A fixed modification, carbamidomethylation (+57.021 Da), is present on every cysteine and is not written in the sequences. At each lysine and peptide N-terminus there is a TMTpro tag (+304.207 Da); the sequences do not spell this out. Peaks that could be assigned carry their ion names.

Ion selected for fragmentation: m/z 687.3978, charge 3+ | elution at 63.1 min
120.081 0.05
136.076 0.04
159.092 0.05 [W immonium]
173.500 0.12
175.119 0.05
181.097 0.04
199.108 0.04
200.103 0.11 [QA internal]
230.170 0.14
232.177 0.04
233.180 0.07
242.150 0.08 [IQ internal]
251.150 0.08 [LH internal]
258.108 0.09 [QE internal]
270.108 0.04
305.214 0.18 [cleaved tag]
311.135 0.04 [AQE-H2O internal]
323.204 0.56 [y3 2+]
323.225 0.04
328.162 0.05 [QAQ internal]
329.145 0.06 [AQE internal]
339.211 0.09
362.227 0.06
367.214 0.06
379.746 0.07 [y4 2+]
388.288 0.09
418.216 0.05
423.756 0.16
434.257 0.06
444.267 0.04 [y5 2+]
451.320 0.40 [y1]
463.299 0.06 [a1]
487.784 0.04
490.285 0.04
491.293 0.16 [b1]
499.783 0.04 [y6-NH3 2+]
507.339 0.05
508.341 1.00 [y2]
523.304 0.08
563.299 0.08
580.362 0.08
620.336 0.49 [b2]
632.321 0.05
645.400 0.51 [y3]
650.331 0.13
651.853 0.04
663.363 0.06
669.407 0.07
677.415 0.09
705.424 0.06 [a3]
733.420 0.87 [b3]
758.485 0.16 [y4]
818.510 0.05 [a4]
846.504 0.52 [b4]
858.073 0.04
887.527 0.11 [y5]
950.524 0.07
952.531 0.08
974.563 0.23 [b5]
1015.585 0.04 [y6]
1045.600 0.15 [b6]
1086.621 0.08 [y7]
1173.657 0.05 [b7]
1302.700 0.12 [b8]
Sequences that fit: {"WELIQAQELHGK": "99%"}
PTMs: only the fixed ones
Chemical formula: C82[13C]14H152N20[15N]4O25
Precursor mass error: +0.2 ppm
Bonds covered: 11 of 11
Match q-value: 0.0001
Observed mass: 2059.172 Da

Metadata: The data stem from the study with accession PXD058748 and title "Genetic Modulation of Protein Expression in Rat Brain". This sample is of Rattus norvegicus origin. Sample conditions: material: whole brain. Proteolysis was carried out with trypsin. The instrument was Orbitrap Fusion, and the fragmentation method was HCD.